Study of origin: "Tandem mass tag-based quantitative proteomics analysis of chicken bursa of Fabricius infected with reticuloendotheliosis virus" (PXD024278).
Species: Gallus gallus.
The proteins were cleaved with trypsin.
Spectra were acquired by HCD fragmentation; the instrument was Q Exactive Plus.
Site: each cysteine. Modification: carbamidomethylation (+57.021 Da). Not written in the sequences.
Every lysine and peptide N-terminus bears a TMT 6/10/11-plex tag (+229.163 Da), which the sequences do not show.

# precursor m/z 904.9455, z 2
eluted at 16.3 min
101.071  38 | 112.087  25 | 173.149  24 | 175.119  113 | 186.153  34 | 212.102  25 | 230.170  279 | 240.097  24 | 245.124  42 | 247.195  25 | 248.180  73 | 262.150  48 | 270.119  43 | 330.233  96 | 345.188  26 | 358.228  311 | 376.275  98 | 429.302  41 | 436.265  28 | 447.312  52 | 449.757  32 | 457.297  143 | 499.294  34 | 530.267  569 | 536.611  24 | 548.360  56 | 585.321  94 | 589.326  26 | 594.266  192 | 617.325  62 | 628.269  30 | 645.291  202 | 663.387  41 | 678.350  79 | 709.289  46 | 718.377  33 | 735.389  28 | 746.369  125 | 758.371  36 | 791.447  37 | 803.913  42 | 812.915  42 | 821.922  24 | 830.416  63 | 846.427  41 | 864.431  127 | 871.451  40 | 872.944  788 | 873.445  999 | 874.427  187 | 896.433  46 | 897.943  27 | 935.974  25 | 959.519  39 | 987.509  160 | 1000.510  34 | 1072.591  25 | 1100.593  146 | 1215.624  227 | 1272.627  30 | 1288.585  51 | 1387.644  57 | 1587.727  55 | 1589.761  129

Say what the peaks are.
  175.119 y1
  262.150 y2
  594.266 y5
  709.289 y6
  358.228 b1
  457.297 b2
  617.325 b3
  746.369 b4
  874.427 b5
  987.509 b6
  1100.593 b7
  1215.624 b8
  245.124 y2-17
  345.188 y3-64
  530.267 y5-64
  645.291 y6-64
  758.371 y7-64
  1288.585 y11-64
  330.233 a1
  429.302 a2
  589.326 a3
  718.377 a4
  846.427 a5
  959.519 a6
  872.944 parent-64^2+
  896.433 parent-17^2+
  101.071 imm Q
  112.087 imm R-17
  230.170 whole tag
  873.445 parent-64^2+ isotope

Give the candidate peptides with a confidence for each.
QVCEQLIN[Deamidated]GQM[Oxidation]SR (confident, 99%)

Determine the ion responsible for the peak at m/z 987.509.
mz=987.509; ion=b6; description=the first 6 residues (QVCEQL), charge 1+

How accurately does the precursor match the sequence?
The error is +0.3 ppm, given a calculated m/z of 904.9453.